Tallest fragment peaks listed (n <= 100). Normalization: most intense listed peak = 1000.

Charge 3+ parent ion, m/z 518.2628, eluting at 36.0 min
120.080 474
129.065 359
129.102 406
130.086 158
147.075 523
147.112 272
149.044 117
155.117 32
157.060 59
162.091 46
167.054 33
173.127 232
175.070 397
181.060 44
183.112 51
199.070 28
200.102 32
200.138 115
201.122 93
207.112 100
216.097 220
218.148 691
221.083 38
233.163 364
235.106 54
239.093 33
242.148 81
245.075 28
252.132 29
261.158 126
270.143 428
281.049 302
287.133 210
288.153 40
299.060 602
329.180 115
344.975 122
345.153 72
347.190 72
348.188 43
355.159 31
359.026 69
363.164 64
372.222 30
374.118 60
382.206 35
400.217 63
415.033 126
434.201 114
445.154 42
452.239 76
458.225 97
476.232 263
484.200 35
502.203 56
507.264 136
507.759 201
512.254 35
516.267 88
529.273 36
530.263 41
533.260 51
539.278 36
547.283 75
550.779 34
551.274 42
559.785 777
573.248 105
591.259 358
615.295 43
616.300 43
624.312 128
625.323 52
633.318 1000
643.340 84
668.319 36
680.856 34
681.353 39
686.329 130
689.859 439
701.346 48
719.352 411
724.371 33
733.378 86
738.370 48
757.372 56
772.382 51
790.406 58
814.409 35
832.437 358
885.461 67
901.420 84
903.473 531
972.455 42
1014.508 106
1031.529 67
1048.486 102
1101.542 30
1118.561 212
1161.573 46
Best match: SSLFSQALKDEEAK, 99%
PTMs: none; Elemental formula: C67H109N17O25; Calculated mass: 1551.7781 Da; Explained intensity: 76%; Backbone bonds with an ion: 13 of 13; From protein: Coiled-coil domain-containing protein 89 (CCDC89, Q8N998); Taxon: Homo sapiens; Measured neutral mass: 1551.767 Da; Order not fixed by the main ion series: none
Peak assignments:
633.318 → y11^2
559.785 → y10^2
218.148 → y2
903.473 → y8
147.075 → a2
120.080 → imm(F)
689.859 → y12^2
270.143 → b3-H2O
719.352 → y6
129.102 → y1-H2O
175.070 → b2
233.163 → int LF-CO
591.259 → y5
832.437 → y7
147.112 → y1
476.232 → y4
216.097 → int SQ
1118.561 → y10
287.133 → int SQA
507.759 → y9-NH3^2
130.086 → y1-NH3
507.264 → y9-H2O^2
624.312 → y11-H2O^2
261.158 → int LF
329.180 → y3-H2O
200.138 → y2-H2O
434.201 → int FSQA
1014.508 → y9-NH3
573.248 → y5-H2O
207.112 → int FS-CO
458.225 → y4-H2O
201.122 → y2-NH3
516.267 → y9^2
733.378 → y13^2
452.239 → y8^2
347.190 → y3
345.153 → int FSQ-H2O
885.461 → y8-H2O
1031.529 → y9
363.164 → int FSQ
400.217 → int SQAL
374.118 → int DEE
157.060 → b2-H2O
235.106 → int FS
701.346 → y6-H2O
348.188 → int SLF
551.274 → y10-NH3^2
445.154 → int DEEA
288.153 → b3
681.353 → y12-NH3^2
668.319 → b12^2
539.278 → b10^2
512.254 → parent-H2O^3
680.856 → y12-H2O^2
550.779 → y10-H2O^2
724.371 → y13-H2O^2
200.102 → int QA
1101.542 → y10-NH3
245.075 → int DE

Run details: Organism(s): Homo sapiens. Fragmentation method: HCD.